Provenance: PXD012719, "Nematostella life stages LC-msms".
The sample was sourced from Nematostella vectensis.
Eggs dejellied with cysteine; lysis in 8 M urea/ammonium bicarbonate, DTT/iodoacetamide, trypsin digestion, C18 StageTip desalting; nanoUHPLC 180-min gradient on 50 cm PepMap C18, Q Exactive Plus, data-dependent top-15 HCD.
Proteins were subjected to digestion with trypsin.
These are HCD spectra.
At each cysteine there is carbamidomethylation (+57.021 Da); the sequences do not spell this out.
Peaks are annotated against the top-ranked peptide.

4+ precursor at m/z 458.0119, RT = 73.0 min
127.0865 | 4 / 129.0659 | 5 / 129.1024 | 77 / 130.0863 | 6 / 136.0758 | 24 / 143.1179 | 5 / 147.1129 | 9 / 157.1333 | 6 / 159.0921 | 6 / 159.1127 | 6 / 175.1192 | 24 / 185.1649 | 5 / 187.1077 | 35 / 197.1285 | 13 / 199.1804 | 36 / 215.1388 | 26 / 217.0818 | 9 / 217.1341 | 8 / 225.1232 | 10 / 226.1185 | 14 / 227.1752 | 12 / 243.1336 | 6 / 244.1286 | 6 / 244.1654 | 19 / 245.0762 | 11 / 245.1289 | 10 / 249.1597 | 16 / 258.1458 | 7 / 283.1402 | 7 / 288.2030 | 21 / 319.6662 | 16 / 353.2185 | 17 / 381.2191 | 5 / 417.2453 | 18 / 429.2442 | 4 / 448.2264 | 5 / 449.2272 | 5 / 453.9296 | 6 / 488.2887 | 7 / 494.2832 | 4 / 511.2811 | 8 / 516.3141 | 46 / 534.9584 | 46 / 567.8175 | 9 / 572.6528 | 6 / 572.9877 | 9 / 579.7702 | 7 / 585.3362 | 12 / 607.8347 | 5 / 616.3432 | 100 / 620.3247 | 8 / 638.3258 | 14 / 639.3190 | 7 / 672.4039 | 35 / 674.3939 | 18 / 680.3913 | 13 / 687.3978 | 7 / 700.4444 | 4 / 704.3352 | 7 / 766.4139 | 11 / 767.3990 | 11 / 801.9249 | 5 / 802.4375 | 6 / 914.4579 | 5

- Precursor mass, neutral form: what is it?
  Using (m/z − 1.00728) × 4, the mass is 1828.018 Da.

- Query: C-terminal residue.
  Arginine (R).

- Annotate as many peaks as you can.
  175.1192 (y1 +R), 494.2832 (y8(2+)), 567.8175 (y9(2+) +F), 616.3432 (y10(2+) +P), 680.3913 (y11(2+) +K), 453.9296 (y11(3+)), 766.4139 (y13(2+) +GD), 511.2811 (y13(3+)), 534.9584 (y14(3+) +A), 572.6528 (y15(3+) +L), 227.1752 (b2 +IL), 607.8347 (y10-NH3(2+)), 199.1804 (a2), 572.9877 (y15(3+) iso1)

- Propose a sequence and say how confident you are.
  - ILAGDKPFITAEELRR, probability 99%

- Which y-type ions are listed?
  y1, y8, y9, y10, y11, y13, y14 and y15.